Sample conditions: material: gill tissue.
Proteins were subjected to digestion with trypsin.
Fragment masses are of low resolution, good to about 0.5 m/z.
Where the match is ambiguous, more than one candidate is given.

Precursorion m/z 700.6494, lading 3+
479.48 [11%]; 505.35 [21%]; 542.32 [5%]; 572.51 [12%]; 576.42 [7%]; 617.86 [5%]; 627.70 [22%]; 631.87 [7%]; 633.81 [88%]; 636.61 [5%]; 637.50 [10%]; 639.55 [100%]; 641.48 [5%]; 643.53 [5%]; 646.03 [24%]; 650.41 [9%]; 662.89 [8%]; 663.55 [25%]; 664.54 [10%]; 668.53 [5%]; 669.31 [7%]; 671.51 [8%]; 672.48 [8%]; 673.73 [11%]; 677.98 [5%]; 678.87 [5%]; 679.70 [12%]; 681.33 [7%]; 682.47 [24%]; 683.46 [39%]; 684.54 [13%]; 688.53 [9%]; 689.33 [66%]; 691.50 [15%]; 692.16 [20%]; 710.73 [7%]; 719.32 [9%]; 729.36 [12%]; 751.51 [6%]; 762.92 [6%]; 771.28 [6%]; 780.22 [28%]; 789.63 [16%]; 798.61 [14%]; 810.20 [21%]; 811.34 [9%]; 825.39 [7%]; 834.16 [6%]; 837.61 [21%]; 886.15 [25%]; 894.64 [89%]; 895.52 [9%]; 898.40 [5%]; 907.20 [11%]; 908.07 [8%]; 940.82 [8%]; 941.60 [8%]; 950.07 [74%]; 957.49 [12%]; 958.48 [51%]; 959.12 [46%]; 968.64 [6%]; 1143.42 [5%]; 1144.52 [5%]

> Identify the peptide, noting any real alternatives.
AIQNDTDRDNFM(+15.99)SAAESAK
P(correct): 99%
Also possible: none in contention

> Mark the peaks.
y17+++ at 639.55 | y16++ at 894.64 | y17++ at 958.48 | y14++ at 780.22 | y7 or y12-NH3++ at 663.55 | b11++ at 646.03 | y15++ at 837.61 | y8 at 810.20 | y5 at 505.35 | b14-H2O++ at 789.63 | b14++ at 798.61 | b10++ at 572.51 | y13++ at 729.36 | y9 at 957.49 | y9++ at 479.48 | b12++ at 719.32 | y8 M+1 at 811.34 | y6 at 576.42 | b15++ at 834.16 | b13++ at 762.92 | b10 at 1143.42 | b6 at 643.53 | b16++ at 898.40 | b10 M+1 at 1144.52 | b5 at 542.32

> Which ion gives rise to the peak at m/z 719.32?
Ion: b12++. m/z: 719.32. Corresponds to the first 12 residues (AIQNDTDRDNFM), charge 2+.